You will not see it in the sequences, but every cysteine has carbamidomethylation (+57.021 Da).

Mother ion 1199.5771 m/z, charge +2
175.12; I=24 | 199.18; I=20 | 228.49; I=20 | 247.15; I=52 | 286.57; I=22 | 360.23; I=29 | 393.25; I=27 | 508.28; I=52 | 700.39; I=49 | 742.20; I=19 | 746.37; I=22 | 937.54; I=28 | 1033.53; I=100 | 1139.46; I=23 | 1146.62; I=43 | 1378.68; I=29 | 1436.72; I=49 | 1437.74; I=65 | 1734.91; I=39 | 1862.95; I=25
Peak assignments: b2 = 247.15, b3 = 360.23, y3 = 393.25, y4 = 508.28, y8 = 1033.53, b9 = 1139.46, y9 = 1146.62
Likeliest peptide: VFIMDDCEEIIPEWLN[+0.9840]FVK
Certainty: good, 90%
Also possible: none in contention
Chemical formula: C111H164N22O33S2; Precursor mass error: +5.2 ppm; Intensity explained: 44%; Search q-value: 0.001; Observed mass: 2397.140 Da; Order taken from the database: V1-F2, M4-E9, P12-L15, F17-K19

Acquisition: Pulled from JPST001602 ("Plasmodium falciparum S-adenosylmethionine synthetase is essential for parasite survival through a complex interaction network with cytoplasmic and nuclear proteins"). The sample: organism: Plasmodium falciparum; strain: NF54; extract: streptavidin pull-down of biotinylated proteins; method: nanoLC-MS/MS Orbitrap Exploris 480 DDA positive mode. Proteolysis: trypsin. MS2 fragmentation method: HCD.